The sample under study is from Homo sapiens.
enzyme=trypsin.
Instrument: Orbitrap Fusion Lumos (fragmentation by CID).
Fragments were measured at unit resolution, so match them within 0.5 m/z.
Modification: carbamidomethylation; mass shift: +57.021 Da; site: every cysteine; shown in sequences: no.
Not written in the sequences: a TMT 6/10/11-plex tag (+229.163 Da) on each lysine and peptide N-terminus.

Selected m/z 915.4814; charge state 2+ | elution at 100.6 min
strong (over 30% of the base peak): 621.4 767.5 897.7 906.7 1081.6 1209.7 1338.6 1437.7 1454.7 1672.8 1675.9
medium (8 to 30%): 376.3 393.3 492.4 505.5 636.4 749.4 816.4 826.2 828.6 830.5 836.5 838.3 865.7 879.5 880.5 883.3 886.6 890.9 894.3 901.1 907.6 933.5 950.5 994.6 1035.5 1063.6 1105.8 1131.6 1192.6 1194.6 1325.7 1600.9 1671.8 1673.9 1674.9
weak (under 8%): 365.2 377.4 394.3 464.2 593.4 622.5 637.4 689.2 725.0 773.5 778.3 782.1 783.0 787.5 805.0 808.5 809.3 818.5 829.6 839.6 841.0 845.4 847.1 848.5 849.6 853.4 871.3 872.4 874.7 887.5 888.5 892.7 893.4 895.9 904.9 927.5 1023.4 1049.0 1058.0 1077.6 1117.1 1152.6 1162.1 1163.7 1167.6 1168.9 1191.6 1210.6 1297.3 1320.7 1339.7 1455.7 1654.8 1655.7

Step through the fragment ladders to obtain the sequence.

Precursor m/z 915.4814, charge 2+, neutral mass 1828.948 Da.

y series | from C-terminus | start H2O + H+ (19.018):
y1 376.3: +357.3 = K(+229.16)
y2 505.5: +129.2 = E
y3 636.4: +130.9 = M
y4 767.5: +131.1 = M
y5 880.5: +113.0 = L/I
y6 994.6: +114.1 = N
y7 1081.6: +87.0 = S
y8 1209.7: +128.1 = Q
y9 1338.6: +128.9 = E
y10 1437.7: +99.1 = V
MH+ - last y ion: 392.3 = Y with the terminal +229.16

b-ion series, N-terminus onward, starting at 1.007 (a proton):
b1 393.3: +392.3 = Y with the terminal +229.16
b2 492.4: +99.1 = V
b3 621.4: +129.0 = E
b4 749.4: +128.0 = Q
b5 836.5: +87.1 = S
b6 950.5: +114.0 = N
b7 1063.6: +113.1 = L/I
b8 1194.6: +131.0 = M
b9 1325.7: +131.1 = M
b10 1454.7: +129.0 = E
Difference between MH+ less water and the last b ion: 357.2 = K(+229.16)

Matched peptide: YVEQSNLMMEK. Calculated mass: 1828.947 Da. Telling L from I takes more than these masses.

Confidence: 0.99
Fragment assignments: y1 376.3, y2 505.5, y3 636.4, y4 767.5, y5 880.5, y6 994.6, y7 1081.6, y8 1209.7, y9 1338.6, y10 1437.7, b1 393.3, b2 492.4, b3 621.4, b4 749.4, b5 836.5, b6 950.5, b7 1063.6, b8 1194.6, b9 1325.7, b10 1454.7, y8-H2O 1191.6, y8-NH3 1192.6, y9-H2O 1320.7, b5-H2O 818.5, b6-NH3 933.5, a1 365.2, a3 593.4, a5 808.5, parent-H2O^2+ 906.7, y1 iso1 377.4, b1 iso1 394.3, b3 iso1 622.5, y3 iso1 637.4, y8 iso1 1210.6, y9 iso1 1339.7, b10 iso1 1455.7